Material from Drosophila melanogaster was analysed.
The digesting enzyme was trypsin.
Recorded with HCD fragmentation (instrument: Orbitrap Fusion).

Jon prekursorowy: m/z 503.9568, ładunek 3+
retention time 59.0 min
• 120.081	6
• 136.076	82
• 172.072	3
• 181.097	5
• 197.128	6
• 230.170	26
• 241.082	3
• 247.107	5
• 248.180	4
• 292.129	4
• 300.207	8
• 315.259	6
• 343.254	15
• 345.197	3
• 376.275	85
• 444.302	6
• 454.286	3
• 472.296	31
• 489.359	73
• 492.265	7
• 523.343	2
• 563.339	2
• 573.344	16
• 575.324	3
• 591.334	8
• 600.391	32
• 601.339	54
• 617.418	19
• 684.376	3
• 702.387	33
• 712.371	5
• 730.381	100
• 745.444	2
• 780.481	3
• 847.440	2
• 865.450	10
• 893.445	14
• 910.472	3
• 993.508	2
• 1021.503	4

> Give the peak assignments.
{"730.381": "b4", "376.275": "y1", "136.076": "imm Y", "489.359": "y2", "601.339": "b3", "702.387": "a4", "600.391": "y3-17", "472.296": "b2", "230.170": "tag ion", "617.418": "y3", "573.344": "a3", "343.254": "b1", "893.445": "b5", "865.450": "a5", "315.259": "a1", "444.302": "a2", "712.371": "b4-18", "1021.503": "b6", "292.129": "internal-YQ", "454.286": "b2-18", "780.481": "y4", "993.508": "a6"}

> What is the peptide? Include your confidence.
1. (tmt)-LEEEYQLK(tmt) | high, 99%

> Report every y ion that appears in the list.
y1, y2, y3 and y4.

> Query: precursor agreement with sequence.
Calculated m/z: 503.9570; error: -0.4 ppm.

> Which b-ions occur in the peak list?
b1, b2, b3, b4, b5 and b6.

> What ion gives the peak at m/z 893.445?
The signal at m/z 893.445 corresponds to b5, namely the first 5 residues (LEEEY), charge 1+.